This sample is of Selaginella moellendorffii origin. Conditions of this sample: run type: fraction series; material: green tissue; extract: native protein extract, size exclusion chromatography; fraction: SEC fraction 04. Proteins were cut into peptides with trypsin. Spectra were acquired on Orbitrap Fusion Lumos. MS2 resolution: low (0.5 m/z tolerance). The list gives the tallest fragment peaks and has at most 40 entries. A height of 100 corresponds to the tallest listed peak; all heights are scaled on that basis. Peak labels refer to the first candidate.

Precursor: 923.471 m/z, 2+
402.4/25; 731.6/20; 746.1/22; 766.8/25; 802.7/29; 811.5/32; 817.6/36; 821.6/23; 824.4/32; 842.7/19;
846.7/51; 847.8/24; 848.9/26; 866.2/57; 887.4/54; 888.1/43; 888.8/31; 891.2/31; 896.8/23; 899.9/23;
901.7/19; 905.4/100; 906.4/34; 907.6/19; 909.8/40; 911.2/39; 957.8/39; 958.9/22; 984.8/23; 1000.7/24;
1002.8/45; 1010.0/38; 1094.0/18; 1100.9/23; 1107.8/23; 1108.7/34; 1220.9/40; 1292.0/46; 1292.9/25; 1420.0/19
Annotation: {"y3": 402.4, "y6": 731.6, "y13^2": 746.1, "y14^2": 802.7, "y7": 846.7, "y7+i": 847.8, "b8": 901.7, "y9-H2O": 984.8, "b9": 1000.7, "y9": 1002.8, "y10": 1220.9, "y11": 1292.0, "y11+i": 1292.9, "y12": 1420.0}
Best match: EILAQAW[Dioxidation]GVDESIVQR
Assignment confidence: fairly high
Mods: dioxidation on W7
Calculated monoisotopic mass: 1844.9268 Da
Bonds covered: 10 of 15
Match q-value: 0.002